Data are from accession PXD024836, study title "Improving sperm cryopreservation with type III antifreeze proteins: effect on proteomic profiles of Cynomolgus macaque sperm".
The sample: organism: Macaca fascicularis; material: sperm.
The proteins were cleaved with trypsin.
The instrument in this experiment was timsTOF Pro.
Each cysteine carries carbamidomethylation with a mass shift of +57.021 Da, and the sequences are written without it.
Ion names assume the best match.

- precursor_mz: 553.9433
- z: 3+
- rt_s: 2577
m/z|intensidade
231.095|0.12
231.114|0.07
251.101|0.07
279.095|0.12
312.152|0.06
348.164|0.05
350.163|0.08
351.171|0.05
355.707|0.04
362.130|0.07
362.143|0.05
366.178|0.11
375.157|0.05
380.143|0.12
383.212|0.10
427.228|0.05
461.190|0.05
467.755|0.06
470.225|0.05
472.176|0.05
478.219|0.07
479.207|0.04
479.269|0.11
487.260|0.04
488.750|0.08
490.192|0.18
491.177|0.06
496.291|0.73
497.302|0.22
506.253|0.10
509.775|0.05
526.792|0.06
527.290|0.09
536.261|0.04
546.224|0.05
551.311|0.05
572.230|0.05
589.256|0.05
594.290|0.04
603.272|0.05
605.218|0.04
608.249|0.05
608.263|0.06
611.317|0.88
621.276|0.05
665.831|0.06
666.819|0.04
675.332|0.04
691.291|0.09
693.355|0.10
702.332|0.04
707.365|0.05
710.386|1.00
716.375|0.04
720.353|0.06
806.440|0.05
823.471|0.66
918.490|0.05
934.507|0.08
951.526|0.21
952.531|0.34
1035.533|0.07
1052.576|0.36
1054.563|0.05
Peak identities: 383.212 = y3; 496.291 = y4; 611.317 = y5; 710.386 = y6; 823.471 = y7; 951.526 = y8; 1052.576 = y9; 526.792 = y9^2; 665.831 = y11^2; 231.095 = b2; 608.249 = b5; 366.178 = y3-NH3; 479.269 = y4-NH3; 594.290 = y5-NH3; 693.355 = y6-NH3; 806.440 = y7-NH3; 934.507 = y8-NH3; 467.755 = y8-NH3^2; 1035.533 = y9-NH3; 312.152 = b3-H2O; 691.291 = b6-H2O; 251.101 = N[+0.9840]Y-CO internal; 279.095 = N[+0.9840]Y internal; 362.130 = N[+0.9840]YT-H2O internal; 380.143 = N[+0.9840]YT internal; 479.207 = VN[+0.9840]YT internal; 506.253 = YTQL internal
Proposed peptide: TEVN[+0.9840]YTQLVDLHAR (good)
PTMs: deamidation on N4
Calculated mass: 1658.8264 Da
Error: -11.0 ppm
Share of listed intensity explained: 69%
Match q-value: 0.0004
Stretches of unproven order: T1-E2, N4-Y5, H12-R14